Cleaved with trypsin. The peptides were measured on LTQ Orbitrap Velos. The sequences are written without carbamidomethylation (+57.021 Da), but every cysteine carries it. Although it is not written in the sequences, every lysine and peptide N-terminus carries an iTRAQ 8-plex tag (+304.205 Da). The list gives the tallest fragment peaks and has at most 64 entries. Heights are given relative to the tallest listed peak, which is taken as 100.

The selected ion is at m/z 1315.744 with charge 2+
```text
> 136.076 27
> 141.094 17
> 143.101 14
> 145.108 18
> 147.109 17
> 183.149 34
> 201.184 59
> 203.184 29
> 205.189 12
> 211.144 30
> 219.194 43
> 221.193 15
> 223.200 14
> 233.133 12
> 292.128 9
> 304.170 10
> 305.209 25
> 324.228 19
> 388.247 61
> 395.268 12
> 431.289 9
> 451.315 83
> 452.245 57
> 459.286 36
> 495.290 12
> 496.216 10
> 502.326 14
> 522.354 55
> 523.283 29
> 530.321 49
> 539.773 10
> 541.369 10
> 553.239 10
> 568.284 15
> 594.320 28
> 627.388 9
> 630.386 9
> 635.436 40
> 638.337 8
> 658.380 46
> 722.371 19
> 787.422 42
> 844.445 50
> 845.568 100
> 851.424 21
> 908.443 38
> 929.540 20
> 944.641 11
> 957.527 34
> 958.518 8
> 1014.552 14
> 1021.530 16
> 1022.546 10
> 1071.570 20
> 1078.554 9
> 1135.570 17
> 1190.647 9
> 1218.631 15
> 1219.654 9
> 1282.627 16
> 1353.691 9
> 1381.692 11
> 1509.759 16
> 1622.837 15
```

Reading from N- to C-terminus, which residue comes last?
Lysine, written K.

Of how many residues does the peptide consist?
The peptide is 20 residues long.

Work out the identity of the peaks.
845.568 [y5], 451.315 [y1], 452.245 [b1], 522.354 [y2], 844.445 [b6-CH4SO], 530.321 [b3-CH4SO], 658.380 [b4-CH4SO], 787.422 [b5-CH4SO], 635.436 [y3], 908.443 [b6], 459.286 [b2-CH4SO], 957.527 [b7-CH4SO], 523.283 [b2], 594.320 [b3], 136.076 [immonium Y], 305.209 [cleaved tag], 851.424 [b5], 1071.570 [b9-CH4SO], 722.371 [b4], 324.228 [internal-PIL], 1135.570 [b9], 1282.627 [b10], 1021.530 [b7], 1509.759 [b13-CH4SO], 1622.837 [b14-CH4SO], 1218.631 [b10-CH4SO], 1014.552 [b8-CH4SO], 495.290 [a2], 1381.692 [b11-CH4SO], 944.641 [y6], 1078.554 [b8], 292.128 [internal-YAG]

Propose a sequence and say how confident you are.
M[Oxidation]AAQEGIGGFYAGLVPILAK
Probability: 0.99
Other possibilities: none

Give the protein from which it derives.
Mitochondrial phosphate carrier protein (PTTT1_LOCUS47326, A0A8J9SF90), residues 109 to 128.

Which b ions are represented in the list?
b1, b2, b3, b4, b5, b6, b7, b8, b9 and b10.

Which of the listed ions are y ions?
y1, y2, y3, y5 and y6.